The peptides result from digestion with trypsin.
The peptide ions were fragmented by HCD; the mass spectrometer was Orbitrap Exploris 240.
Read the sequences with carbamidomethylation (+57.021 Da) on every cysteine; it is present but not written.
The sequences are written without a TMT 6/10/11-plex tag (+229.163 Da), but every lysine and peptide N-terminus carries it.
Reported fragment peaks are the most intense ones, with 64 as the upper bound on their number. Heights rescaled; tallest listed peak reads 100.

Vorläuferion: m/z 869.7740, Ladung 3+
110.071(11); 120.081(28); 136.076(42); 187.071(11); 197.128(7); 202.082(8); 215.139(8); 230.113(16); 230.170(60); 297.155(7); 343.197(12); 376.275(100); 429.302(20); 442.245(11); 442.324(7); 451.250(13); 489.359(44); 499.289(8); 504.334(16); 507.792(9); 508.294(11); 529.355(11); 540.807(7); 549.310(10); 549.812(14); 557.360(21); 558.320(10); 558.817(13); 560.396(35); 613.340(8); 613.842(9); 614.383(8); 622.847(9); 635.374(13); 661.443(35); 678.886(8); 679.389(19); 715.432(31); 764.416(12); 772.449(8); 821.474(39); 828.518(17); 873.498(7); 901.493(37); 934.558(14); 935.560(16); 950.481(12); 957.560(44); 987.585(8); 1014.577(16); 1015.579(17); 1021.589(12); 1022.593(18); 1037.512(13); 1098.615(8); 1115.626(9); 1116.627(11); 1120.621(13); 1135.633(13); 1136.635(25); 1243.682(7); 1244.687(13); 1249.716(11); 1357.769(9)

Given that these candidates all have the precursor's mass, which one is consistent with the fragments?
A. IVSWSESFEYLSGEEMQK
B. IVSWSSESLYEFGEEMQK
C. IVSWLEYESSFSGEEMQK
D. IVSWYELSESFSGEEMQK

Chosen: C (IVSWLEYESSFSGEEMQK). The counts of b and y ions that match are 9 for A, 8 for B, 12 for C and 10 for D.

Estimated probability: 0.99
What each peak is:
- imm(F), 120.081
- imm(Y), 136.076
- intact tag, 230.170
- y1, 376.275
- b2, 442.324
- y2, 504.334
- b3, 529.355
- y3, 635.374
- b4, 715.432
- y4, 764.416
- b5, 828.518
- y6, 950.481
- b6, 957.560
- y7, 1037.512
- b7, 1120.621